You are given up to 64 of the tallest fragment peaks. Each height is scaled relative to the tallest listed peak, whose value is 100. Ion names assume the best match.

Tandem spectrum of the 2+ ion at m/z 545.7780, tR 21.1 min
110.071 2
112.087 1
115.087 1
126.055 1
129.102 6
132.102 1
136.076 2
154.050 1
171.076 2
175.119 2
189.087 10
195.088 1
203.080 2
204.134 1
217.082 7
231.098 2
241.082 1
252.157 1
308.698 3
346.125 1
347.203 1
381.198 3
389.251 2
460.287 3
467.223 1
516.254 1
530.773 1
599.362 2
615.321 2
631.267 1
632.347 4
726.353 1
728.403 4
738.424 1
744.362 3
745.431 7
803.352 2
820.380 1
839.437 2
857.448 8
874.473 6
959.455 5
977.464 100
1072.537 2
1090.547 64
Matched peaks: 132.10 is y1 +L | 389.25 is y3 +TR | 460.29 is y4 +A | 308.70 is y5++ +R | 745.43 is y6 +E | 874.47 is y7 +E | 217.08 is b2 +SE | 346.13 is b3 +E | 631.27 is b5 +ER | 803.35 is b7 +AT | 959.46 is b8 +R | 599.36 is y5-NH3 | 728.40 is y6-NH3 | 857.45 is y7-NH3 | 189.09 is a2 | 1090.55 is precursor | 112.09 is immonium R-NH3
Rank 1: SEEERATRL (prob. 0.99)
Modifications: none | Elemental formula: C43H75N15O18 | Precursor mass error: -0.0 ppm | Source protein: Bromodomain-containing protein 3 (BRD3, Q15059) | Residues: 455-463 | Taxon: Homo sapiens | Order taken from the database: S1-E2

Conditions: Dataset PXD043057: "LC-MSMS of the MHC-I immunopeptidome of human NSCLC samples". In terms of species, the sample is from Homo sapiens. Conditions of this sample: material: lung tumor tissue; clinical group: non-small cell lung carcinoma; extract: MHC class I immunoprecipitation (W6/32), eluted peptides. No protease step here; the peptides were measured undigested. The measurements were made on orbitrap.